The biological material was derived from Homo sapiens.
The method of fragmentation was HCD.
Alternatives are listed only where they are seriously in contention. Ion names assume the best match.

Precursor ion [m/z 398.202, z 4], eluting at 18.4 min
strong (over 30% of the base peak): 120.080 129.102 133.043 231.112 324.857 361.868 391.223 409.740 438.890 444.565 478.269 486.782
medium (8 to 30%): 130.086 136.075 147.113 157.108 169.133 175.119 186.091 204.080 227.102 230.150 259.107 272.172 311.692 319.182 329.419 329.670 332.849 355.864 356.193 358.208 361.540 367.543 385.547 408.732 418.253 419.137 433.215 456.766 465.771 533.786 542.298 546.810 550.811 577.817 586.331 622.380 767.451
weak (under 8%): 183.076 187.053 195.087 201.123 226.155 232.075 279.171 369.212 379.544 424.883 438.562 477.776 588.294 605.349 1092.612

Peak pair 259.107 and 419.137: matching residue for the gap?
A gap of 160.030 fits cysteine (C) with carbamidomethylation, residue mass 160.031.

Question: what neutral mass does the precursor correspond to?
With 1.00728 as the proton mass, (m/z − 1.00728) × 4 = 1588.779 Da.

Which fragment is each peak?
175.12: y1 +R, 272.17: y2 +P, 622.38: y5 +PPR, 311.69: y5^2, 418.25: y7^2 +GR, 279.17: y7^3, 486.78: y8^2 +H, 324.86: y8^3, 550.81: y9^2 +Q, 367.54: y9^3, 586.33: y10^2 +A, 391.22: y10^3, 444.57: y11^3 +C[Carbamidomethyl], 259.11: b2 +[Gln->pyro-Glu]-QF, 419.14: b3 +C[Carbamidomethyl], 157.11: y1-H2O, 605.35: y5-NH3, 409.74: y7-NH3^2, 478.27: y8-NH3^2, 542.30: y9-NH3^2, 577.82: y10-NH3^2, 231.11: a2, 195.09: internal-HG, 204.08: internal-C[Carbamidomethyl]A-CO, 232.08: internal-C[Carbamidomethyl]A, 120.08: imm. F, 133.04: imm. C(cam)

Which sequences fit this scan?
[Gln->pyro-Glu]-QFC[Carbamidomethyl]AQHGRPPRPR
Estimated confidence: 99%
Other contenders: none

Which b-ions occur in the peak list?
b2 and b3.

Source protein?
Ubiquitin-like modifier-activating enzyme 1 (UBA1, P22314), residues 338 to 350.

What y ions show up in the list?
y1, y2, y5, y7, y8, y9, y10 and y11.

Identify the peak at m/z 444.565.
The signal at m/z 444.565 corresponds to y11^3, namely the last 11 residues (CAQHGRPPRPR), charge 3+.